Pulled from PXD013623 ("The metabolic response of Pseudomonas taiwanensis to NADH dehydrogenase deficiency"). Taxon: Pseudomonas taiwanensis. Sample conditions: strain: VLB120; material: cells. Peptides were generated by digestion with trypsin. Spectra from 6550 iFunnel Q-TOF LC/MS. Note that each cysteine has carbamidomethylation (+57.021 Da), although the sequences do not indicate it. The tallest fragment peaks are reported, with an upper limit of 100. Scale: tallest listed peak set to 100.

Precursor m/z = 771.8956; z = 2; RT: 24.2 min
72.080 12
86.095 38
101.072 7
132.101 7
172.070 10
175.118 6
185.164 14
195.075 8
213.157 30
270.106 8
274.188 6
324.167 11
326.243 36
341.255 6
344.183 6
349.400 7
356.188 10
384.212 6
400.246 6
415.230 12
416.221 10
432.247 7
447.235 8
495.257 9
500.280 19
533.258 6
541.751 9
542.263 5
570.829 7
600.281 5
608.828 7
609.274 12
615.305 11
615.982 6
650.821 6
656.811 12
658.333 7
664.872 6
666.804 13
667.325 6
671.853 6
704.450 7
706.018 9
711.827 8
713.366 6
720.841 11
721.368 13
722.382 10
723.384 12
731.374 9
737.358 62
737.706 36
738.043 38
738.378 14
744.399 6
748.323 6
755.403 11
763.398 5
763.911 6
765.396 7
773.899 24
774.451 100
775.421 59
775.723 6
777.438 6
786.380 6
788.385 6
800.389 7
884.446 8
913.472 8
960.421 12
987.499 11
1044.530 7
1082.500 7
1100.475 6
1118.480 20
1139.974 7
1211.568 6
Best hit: VILVGTCGQDPEVR
ID confidence: very high
Next best: none
Chemical formula: C65H111N19O22S
Intensity explained: 26%
Bonds covered: 9 of 13
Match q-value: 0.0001
Observed mass: 1541.777 Da
Marked peaks: V immonium (72.080); L/I immonium (86.095); y1 (175.118); a2 (185.164); b2 (213.157); y2 (274.188); b3 (326.243); y4 (500.280); y11-H2O^2+ (600.281); y11^2+ (609.274); y5 (615.305); y12-H2O^2+ (656.811); y13-H2O^2+ (713.366); p-NH3^2+ (763.398); y7 (800.389); y8 (960.421); y10-H2O (1100.475); y10 (1118.480)